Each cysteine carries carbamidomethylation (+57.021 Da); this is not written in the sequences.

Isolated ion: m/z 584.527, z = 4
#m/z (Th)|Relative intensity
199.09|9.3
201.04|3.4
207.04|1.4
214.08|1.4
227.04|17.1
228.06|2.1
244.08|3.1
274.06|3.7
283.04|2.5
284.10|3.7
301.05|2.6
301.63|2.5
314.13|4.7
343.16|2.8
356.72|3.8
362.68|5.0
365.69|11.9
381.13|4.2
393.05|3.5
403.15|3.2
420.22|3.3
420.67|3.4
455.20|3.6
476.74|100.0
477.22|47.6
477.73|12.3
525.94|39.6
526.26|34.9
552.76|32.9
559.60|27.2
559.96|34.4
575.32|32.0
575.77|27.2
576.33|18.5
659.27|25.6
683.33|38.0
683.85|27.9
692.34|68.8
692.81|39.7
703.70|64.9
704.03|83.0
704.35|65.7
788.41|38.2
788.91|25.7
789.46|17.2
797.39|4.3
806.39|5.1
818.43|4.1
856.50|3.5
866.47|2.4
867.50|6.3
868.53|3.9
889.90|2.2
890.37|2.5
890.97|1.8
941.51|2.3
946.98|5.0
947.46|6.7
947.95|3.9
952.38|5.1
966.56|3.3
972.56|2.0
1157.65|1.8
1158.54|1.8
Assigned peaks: 199.09 [a2], 227.04 [b2], 314.13 [b3], 362.68 [y5++], 476.74 [y7++], 525.94 [y13+++], 559.96 [y14+++], 659.27 [b6], 683.33 [y11++], 692.34 [b13++], 704.03 [y18+++], 788.41 [y13++], 806.39 [b15++], 946.98 [y16++]
Sequence: PESETDTPLAARDPMYEREK - 0.90
Modified residues: none; Molecular formula: C98H155N27O37S; Calculated mass: 2334.0798 Da; Cleavages seen: 8 of 19; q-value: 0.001; Source protein: Ribonuclease R (rnr, A0A1E7YRK5); Location: 2-21; Organism: Acidithiobacillus caldus

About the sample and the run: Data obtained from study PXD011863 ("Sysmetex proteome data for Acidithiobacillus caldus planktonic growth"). The sample derives from Acidithiobacillus caldus. Part of a biomining project studying planktonic and mineral-attached (biofilm) cells of acidophilic bacteria during chalcopyrite bioleaching, alone or in combinations and inoculation orders. This dataset holds proteomes of planktonic Acidithiobacillus caldus cells. The sample: material: planktonic cells. Digestion enzyme: trypsin. Data acquired on LTQ Orbitrap Elite. Low-resolution MS/MS; allow 0.5 m/z on fragment masses.